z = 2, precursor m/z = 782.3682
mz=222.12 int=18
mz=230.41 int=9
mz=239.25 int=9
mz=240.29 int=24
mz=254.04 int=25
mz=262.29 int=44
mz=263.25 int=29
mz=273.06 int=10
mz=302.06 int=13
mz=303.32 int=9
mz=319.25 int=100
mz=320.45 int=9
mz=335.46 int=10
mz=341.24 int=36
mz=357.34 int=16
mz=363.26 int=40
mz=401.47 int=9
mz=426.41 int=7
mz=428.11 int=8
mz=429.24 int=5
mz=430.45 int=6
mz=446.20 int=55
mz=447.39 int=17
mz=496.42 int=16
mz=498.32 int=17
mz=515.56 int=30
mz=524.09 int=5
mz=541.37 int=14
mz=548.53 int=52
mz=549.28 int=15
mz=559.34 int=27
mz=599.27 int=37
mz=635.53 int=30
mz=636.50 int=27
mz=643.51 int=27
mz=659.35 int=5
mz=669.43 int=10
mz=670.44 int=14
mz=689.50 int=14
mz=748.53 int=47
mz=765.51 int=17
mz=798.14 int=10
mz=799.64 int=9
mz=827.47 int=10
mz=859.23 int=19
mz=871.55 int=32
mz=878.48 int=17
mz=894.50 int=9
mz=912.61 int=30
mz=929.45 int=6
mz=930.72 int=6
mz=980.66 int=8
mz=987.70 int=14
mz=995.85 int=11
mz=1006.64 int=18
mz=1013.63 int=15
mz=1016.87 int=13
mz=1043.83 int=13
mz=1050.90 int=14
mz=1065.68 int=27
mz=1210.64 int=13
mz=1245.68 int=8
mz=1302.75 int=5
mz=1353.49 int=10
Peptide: SDNELQELSTQGSR (confident)
Calculated monoisotopic mass: 1562.7172 Da
Share of listed intensity explained: 35%
Organism: Mus musculus
Neutral mass: 1562.722 Da
Peptide ends: one end was not made by the enzyme
Residues whose order the peaks leave open: S1-E4, Q6-E7, S13-R14
Interpreted peaks:
y2 262.29
y3 319.25
b4 446.20
y4 447.39
b5-H2O 541.37
y5 548.53
b5 559.34
y6 635.53
a6 659.35
b6-H2O 669.43
b6-NH3 670.44
y7 748.53
b8 929.45
b11 1245.68
b12 1302.75

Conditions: Species sampled: Mus musculus. The protease used was trypsin. Acquisition: CID on LTQ Orbitrap Elite. Fragment masses are of low resolution, good to about 0.5 m/z.